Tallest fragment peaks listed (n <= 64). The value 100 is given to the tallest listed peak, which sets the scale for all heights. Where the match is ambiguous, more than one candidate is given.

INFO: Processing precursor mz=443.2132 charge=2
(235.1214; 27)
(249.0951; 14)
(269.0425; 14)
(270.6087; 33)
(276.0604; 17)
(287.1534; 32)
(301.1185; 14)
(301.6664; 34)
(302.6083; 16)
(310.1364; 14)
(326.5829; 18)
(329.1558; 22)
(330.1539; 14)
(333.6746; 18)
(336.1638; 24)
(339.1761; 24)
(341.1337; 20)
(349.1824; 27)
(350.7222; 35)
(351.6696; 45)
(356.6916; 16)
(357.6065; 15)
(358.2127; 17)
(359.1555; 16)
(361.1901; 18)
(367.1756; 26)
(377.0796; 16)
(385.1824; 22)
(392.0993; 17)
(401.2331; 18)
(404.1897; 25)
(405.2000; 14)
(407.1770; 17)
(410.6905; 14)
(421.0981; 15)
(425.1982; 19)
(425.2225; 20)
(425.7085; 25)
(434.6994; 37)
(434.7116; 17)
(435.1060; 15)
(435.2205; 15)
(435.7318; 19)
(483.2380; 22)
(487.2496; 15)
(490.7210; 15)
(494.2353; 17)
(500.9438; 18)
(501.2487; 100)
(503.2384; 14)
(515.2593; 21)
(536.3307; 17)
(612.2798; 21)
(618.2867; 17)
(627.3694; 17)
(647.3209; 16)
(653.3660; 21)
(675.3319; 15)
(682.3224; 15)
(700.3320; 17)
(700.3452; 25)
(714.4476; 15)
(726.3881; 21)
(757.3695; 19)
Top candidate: QGAQPHTF, probable, 95%
Formula: C39H56N12O12; Monoisotopic mass: 884.4141 Da; Matched intensity: 26%; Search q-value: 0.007; Protein match: GON-4-like protein (Gon4l, Q9DB00); Residues: 2190-2197; Taxon: Mus musculus; Stretches of unproven order: A3-Q4, H6-F8
What each peak is:
  351.6696 b7-H2O++
  367.1756 b4-H2O
  385.1824 b4
  404.1897 y3
  434.6994 p-NH3++
  483.2380 y4-H2O
  501.2487 y4
  612.2798 y5-NH3
  682.3224 y6-H2O
  700.3452 y6
  757.3695 y7

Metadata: Species sampled: Mus musculus. The sample: material: plasma; extract: endogenous peptide extract. Protease digestion: not performed. Spectra were acquired on timsTOF HT.